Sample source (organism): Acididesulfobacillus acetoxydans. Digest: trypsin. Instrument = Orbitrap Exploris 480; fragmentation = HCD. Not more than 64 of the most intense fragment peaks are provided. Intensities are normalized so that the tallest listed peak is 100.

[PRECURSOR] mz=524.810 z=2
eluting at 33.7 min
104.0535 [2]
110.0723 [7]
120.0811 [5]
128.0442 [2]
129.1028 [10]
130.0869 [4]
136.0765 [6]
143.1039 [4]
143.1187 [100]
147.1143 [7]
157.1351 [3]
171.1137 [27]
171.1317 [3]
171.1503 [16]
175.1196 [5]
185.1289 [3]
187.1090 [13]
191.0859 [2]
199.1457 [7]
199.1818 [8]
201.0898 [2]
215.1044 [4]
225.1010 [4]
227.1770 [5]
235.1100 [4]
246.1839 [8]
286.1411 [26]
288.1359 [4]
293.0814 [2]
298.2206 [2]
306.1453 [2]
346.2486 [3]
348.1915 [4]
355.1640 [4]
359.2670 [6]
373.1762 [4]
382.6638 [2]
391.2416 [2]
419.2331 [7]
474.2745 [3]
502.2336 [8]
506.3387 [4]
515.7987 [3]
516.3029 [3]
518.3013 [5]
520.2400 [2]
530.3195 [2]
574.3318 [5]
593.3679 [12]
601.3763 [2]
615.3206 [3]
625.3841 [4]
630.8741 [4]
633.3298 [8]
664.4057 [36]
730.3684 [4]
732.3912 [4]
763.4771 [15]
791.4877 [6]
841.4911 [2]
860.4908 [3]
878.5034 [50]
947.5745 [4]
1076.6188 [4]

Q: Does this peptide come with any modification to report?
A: None to report.

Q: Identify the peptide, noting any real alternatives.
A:
1. GIDVASFLVK [confident, 99%]

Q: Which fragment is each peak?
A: imm(F) (120.0811), y1-H2O (129.1028), y1-NH3 (130.0869), a2 (143.1187), y1 (147.1143), b2 (171.1137), internal DV-CO (187.1090), internal DV (215.1044), internal SF (235.1100), y2 (246.1839), b3 (286.1411), internal ASF-H2O (288.1359), internal ASF (306.1453), internal SFL (348.1915), y3 (359.2670), internal DVAS (373.1762), internal ASFL (419.2331), y4 (506.3387), precursor-H2O(2+) (515.7987), precursor-H2O(2+) isotope (516.3029), y5 (593.3679), y6 (664.4057), y7 (763.4771), y8-H2O (860.4908), y8 (878.5034)